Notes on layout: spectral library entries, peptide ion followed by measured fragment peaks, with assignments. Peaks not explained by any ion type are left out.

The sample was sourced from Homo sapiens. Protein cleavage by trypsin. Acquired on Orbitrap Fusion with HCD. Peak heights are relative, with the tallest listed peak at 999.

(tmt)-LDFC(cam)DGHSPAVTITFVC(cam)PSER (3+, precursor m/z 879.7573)
picco 1563.77 int. 130 = y14
picco 1476.75 int. 554 = y13
picco 1379.69 int. 135 = y12
picco 1308.66 int. 232 = y11
picco 1209.59 int. 517 = y10
picco 1161.51 int. 123 = b8
picco 1108.55 int. 231 = y9
picco 1074.48 int. 140 = b7
picco 995.46 int. 546 = y8
picco 937.43 int. 999 = b6
picco 894.42 int. 237 = y7
picco 765.37 int. 146 = b4
picco 756.36 int. 106 = b12-H2O++
picco 747.34 int. 191 = y6
picco 648.27 int. 148 = y5
picco 629.78 int. 166 = b9++
picco 620.78 int. 130 = b9-H2O++
picco 605.36 int. 162 = b3
picco 581.26 int. 450 = b8++
picco 572.26 int. 273 = b8-H2O++
picco 537.75 int. 269 = b7++
picco 488.24 int. 148 = y4
picco 471.22 int. 214 = y4-NH3
picco 458.28 int. 433 = b2
picco 343.25 int. 122 = b1
picco 268.17 int. 110 = internal-PAV
picco 256.13 int. 131 = internal-SPA
picco 230.17 int. 174 = cleaved tag
picco 195.09 int. 113 = internal-GH
picco 175.12 int. 270 = y1
picco 169.10 int. 385 = internal-PA
picco 167.09 int. 123 = internal-GH-CO
picco 141.10 int. 161 = internal-PA-CO
Est. probability: 0.99

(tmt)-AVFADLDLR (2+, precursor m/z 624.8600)
picco 961.52 int. 148 = b7
picco 733.41 int. 182 = b5
picco 516.31 int. 78 = y4
picco 400.28 int. 119 = b2
picco 301.20 int. 165 = b1
picco 288.20 int. 578 = y2
picco 230.17 int. 999 = cleaved tag
picco 175.12 int. 302 = y1
picco 158.09 int. 82 = y1-NH3
picco 120.08 int. 492 = immonium F
Est. probability: 0.98

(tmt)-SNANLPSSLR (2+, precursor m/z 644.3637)
picco 1000.52 int. 85 = b8
picco 971.52 int. 151 = y9
picco 857.48 int. 87 = y8
picco 786.45 int. 91 = y7
picco 729.41 int. 500 = b5
picco 701.42 int. 213 = a5
picco 635.85 int. 207 = parent-NH3++
picco 635.35 int. 109 = parent-H2O++
picco 616.32 int. 707 = b4
picco 588.33 int. 94 = a4
picco 559.32 int. 210 = y5
picco 542.29 int. 234 = y5-NH3
picco 502.28 int. 154 = b3
picco 431.24 int. 150 = b2
picco 317.20 int. 138 = b1
picco 289.21 int. 95 = a1
picco 271.18 int. 65 = y2-NH3
picco 230.17 int. 999 = cleaved tag
picco 175.12 int. 777 = y1
picco 158.09 int. 153 = y1-NH3
Est. probability: 0.99

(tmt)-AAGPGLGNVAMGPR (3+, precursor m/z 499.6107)
picco 867.49 int. 170 = b8
picco 801.40 int. 170 = y8
picco 784.37 int. 91 = y8-NH3
picco 753.44 int. 143 = b7
picco 744.39 int. 104 = y7
picco 696.42 int. 105 = b6
picco 668.43 int. 118 = a6
picco 630.34 int. 120 = y6
picco 583.34 int. 999 = b5
picco 555.34 int. 145 = a5
picco 531.27 int. 501 = y5
picco 460.23 int. 255 = y4
picco 429.26 int. 522 = b3
picco 372.24 int. 167 = b2
picco 329.19 int. 162 = y3
picco 312.17 int. 164 = y3-NH3
picco 301.21 int. 108 = b1
picco 255.14 int. 116 = y2-NH3
picco 230.17 int. 372 = cleaved tag
picco 226.12 int. 87 = internal-AGP
picco 175.12 int. 109 = y1
picco 172.07 int. 86 = internal-GN
picco 158.09 int. 60 = y1-NH3
Est. probability: 0.99

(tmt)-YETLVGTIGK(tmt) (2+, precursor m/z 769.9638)
picco 1146.70 int. 79 = y9
picco 1017.65 int. 64 = y8
picco 993.55 int. 108 = b7
picco 916.60 int. 67 = y7
picco 892.50 int. 117 = b6
picco 835.48 int. 144 = b5
picco 803.52 int. 150 = y6
picco 736.41 int. 251 = b4
picco 708.41 int. 74 = a4
picco 704.45 int. 237 = y5
picco 647.43 int. 90 = y4
picco 623.32 int. 236 = b3
picco 595.33 int. 68 = a3
picco 546.38 int. 119 = y3
picco 522.27 int. 184 = b2
picco 433.30 int. 235 = y2
picco 393.23 int. 164 = b1
picco 376.28 int. 164 = y1
picco 365.24 int. 342 = a1
picco 230.17 int. 999 = cleaved tag
Est. probability: 0.99